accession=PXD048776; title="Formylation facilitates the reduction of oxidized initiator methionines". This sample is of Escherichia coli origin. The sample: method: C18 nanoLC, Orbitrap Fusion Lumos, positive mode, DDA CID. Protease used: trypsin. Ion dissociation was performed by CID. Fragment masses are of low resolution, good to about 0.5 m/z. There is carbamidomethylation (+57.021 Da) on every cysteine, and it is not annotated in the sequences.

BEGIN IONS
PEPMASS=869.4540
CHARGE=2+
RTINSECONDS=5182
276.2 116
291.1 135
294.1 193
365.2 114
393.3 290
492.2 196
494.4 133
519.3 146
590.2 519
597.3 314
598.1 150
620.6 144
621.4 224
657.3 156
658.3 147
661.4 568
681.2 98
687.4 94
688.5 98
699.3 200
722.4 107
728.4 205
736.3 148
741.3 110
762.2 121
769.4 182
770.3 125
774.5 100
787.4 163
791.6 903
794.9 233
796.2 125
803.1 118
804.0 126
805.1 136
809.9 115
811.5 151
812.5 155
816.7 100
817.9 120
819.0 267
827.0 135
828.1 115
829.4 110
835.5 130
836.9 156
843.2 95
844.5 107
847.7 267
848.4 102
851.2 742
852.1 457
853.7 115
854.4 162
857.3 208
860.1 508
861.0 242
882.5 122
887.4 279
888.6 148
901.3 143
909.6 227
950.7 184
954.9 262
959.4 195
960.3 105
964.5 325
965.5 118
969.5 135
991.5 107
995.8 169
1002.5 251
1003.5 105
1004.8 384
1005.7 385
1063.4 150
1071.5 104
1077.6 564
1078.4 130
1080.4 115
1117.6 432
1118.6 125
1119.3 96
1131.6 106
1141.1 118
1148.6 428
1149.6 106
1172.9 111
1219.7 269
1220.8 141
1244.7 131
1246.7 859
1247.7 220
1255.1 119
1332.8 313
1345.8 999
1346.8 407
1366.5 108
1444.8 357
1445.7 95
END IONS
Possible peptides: {"GVHVVEDDLLAALDSGK": "secure"}
Calculated mass: 1736.8945 Da; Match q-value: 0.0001; From protein: Glyoxylate/hydroxypyruvate reductase A (ghrA, Q8X9K1); Protein positions: 228-244; Species: Escherichia coli; Residues the ladder does not order: G1-V2, S15-K17
Annotation:
- 276.2: b3-H2O
- 291.1: y3
- 294.1: b3
- 365.2: a4
- 393.3: b4
- 492.2: b5
- 519.3: y5
- 590.2: y6
- 621.4: b6
- 661.4: y7
- 736.3: b7
- 774.5: y8
- 791.6: y15 2+
- 851.2: b8
- 852.1: b8 isotope
- 860.1: parent-H2O 2+
- 887.4: y9
- 888.6: y9 isotope
- 964.5: b9
- 965.5: b9 isotope
- 1002.5: y10
- 1003.5: y10 isotope
- 1077.6: b10
- 1078.4: b10 isotope
- 1117.6: y11
- 1118.6: y11 isotope
- 1148.6: b11
- 1149.6: b11 isotope
- 1219.7: b12
- 1220.8: b12 isotope
- 1246.7: y12
- 1247.7: y12 isotope
- 1332.8: b13
- 1345.8: y13
- 1346.8: y13 isotope
- 1444.8: y14
- 1445.7: y14 isotope